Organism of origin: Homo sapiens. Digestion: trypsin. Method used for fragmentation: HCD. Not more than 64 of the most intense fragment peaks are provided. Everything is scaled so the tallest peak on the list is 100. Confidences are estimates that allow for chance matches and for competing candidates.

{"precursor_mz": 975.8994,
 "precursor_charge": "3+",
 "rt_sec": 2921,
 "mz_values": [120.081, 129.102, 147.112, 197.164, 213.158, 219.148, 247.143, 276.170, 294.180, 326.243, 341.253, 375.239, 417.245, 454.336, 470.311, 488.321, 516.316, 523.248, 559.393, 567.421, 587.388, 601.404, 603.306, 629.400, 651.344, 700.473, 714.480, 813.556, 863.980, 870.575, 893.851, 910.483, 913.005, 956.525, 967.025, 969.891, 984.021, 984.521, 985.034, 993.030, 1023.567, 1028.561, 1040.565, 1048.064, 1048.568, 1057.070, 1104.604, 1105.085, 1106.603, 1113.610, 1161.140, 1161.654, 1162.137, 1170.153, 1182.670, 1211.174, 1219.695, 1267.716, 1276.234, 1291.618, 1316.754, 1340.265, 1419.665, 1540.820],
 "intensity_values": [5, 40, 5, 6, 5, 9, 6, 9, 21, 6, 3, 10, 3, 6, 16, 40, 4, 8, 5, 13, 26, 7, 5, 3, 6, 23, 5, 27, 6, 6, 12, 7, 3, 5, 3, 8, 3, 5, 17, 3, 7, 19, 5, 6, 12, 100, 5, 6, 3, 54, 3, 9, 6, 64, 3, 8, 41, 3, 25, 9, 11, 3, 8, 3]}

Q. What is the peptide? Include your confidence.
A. VFKLVLLGSGSVGKSSLALRYVKNDFK (99%)

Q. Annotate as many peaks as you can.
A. 1057.070 y20++; 1170.153 y22++; 1113.610 y21++; 1219.695 y23++; 488.321 b4; 129.102 y1-H2O; 813.556 b7; 587.388 b5; 1276.234 y24++; 700.473 b6; 294.180 y2; 1028.561 y19++; 985.034 y18++; 470.311 b4-H2O; 1048.568 y20-H2O++ isotope; 893.851 y25+++; 1316.754 b25++; 375.239 b3; 219.148 a2; 276.170 y2-H2O; 523.248 y4; 1211.174 y23-NH3++; 969.891 parent-H2O+++; 651.344 y5; 1105.085 y21-NH3++; 870.575 b8; 454.336 internal KLVL; 1048.064 y20-H2O++; 247.143 b2; 326.243 internal LVL; 147.112 y1; 956.525 y17++; 559.393 a5; 1104.604 y21-H2O++; 213.158 internal LV; 120.081 immonium F; 1267.716 y24-NH3++; 1340.265 y25++; 1161.140 y22-H2O++; 1182.670 y9; 341.253 internal KLV